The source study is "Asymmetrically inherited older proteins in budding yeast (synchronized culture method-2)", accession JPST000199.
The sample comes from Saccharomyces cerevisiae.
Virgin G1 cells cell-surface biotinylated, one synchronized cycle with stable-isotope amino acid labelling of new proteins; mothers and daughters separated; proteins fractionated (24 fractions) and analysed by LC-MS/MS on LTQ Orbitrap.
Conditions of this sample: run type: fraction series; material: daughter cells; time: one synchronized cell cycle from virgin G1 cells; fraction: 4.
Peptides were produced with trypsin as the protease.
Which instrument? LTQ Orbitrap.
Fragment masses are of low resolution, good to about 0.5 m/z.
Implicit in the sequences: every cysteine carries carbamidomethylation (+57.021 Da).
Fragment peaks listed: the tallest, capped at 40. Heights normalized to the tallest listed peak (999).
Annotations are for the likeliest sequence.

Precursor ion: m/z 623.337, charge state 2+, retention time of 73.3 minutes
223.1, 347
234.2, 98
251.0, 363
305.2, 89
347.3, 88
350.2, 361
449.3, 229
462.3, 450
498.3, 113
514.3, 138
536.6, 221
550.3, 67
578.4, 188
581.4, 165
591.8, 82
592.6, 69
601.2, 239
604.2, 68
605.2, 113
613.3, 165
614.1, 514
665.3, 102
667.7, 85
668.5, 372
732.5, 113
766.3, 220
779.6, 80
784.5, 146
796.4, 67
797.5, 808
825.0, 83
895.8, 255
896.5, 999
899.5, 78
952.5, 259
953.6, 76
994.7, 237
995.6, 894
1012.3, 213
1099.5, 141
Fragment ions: {"y5": 581.4, "y6 +S": 668.5, "y7 +E": 797.5, "y8 +V": 896.5, "y9 +V": 995.6, "y9++": 498.3, "b2 +SY": 251.0, "b3 +V": 350.2, "b4 +V": 449.3, "b5 +E": 578.4, "b6 +S": 665.3, "b2-NH3": 234.2, "a2": 223.1, "a5": 550.3, "precursor-H2O++": 614.1}
Possible identities:
  SYVVESLDISK[+6.0201] (near certain)
Mods: a heavy SILAC label on K11
Intensity explained: 60%
Bond coverage: 5 of 10
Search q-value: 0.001
From protein: Protein SCP160 (SCP160, P06105)
Position in protein: 388-398
Measured neutral mass: 1244.659 Da